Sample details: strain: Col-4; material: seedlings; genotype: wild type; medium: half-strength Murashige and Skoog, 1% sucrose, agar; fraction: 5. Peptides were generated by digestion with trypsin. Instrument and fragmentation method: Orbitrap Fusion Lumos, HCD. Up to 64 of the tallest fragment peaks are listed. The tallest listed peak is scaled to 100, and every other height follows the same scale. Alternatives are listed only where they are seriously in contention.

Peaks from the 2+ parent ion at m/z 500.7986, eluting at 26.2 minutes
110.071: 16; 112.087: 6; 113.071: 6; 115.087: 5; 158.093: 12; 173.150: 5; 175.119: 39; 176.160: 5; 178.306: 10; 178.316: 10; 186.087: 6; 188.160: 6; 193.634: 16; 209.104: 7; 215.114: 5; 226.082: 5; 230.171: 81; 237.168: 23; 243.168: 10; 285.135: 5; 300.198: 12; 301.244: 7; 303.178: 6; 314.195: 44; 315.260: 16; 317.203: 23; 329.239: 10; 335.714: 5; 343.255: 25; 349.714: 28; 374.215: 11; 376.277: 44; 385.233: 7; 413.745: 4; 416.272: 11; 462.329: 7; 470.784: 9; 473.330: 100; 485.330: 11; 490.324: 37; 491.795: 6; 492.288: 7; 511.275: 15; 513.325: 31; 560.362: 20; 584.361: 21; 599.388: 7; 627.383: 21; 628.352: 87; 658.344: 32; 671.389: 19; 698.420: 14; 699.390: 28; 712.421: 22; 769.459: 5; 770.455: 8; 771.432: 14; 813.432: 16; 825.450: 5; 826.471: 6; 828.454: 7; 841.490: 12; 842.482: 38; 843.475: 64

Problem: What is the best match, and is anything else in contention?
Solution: [TMT6plex]-LFHAAGR (prob. 99%)

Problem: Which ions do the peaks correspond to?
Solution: imm(H) at 110.071 | imm(R-NH3) at 112.087 | y1-NH3 at 158.093 | y1 at 175.119 | y2-NH3 at 215.114 | tag ion at 230.171 | y3 at 303.178 | a1 at 315.260 | b1 at 343.255 | b4²⁺ at 349.714 | y4 at 374.215 | b5²⁺ at 385.233 | b6²⁺ at 413.745 | a2 at 462.329 | b2 at 490.324 | p-H2O²⁺ at 491.795 | p-NH3²⁺ at 492.288 | y5 at 511.275 | a3 at 599.388 | b3 at 627.383 | y6 at 658.344 | b4 at 698.420 | b5 at 769.459

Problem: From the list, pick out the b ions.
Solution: b1, b2, b3, b4, b5 and b6.

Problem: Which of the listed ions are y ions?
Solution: y1, y3, y4, y5 and y6.

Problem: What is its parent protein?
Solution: 3-isopropylmalate dehydratase large subunit, chloroplastic (IIL1, Q94AR8), residues 390 to 396 (shared; other genes: 3).